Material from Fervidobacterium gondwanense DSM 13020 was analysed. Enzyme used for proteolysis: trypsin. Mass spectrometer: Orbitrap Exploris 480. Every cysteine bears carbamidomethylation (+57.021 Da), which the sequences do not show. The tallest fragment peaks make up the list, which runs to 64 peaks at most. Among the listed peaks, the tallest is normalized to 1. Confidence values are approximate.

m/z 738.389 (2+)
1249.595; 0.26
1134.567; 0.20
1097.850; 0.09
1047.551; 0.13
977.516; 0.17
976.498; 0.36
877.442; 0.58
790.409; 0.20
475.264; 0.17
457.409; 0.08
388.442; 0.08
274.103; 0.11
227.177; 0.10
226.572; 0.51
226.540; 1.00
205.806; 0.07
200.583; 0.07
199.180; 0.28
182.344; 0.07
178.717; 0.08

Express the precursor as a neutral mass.
1474.763 Da, where the mass equals 2 times (m/z − 1.00728).

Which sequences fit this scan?
LLDSAVSSLDSNVR
Match confidence: secure, 99%

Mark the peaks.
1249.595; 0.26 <y_12>
1134.567; 0.20 <y_11>
1097.850; 0.09 <n/a>
1047.551; 0.13 <y_10>
977.516; 0.17 <n/a>
976.498; 0.36 <y_9>
877.442; 0.58 <y_8>
790.409; 0.20 <y_7>
475.264; 0.17 <y_4>
457.409; 0.08 <n/a>
388.442; 0.08 <n/a>
274.103; 0.11 <internal DSA>
227.177; 0.10 <b_2>
226.572; 0.51 <n/a>
226.540; 1.00 <n/a>
205.806; 0.07 <n/a>
200.583; 0.07 <n/a>
199.180; 0.28 <a_2>
182.344; 0.07 <n/a>
178.717; 0.08 <n/a>

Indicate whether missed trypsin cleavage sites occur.
Zero.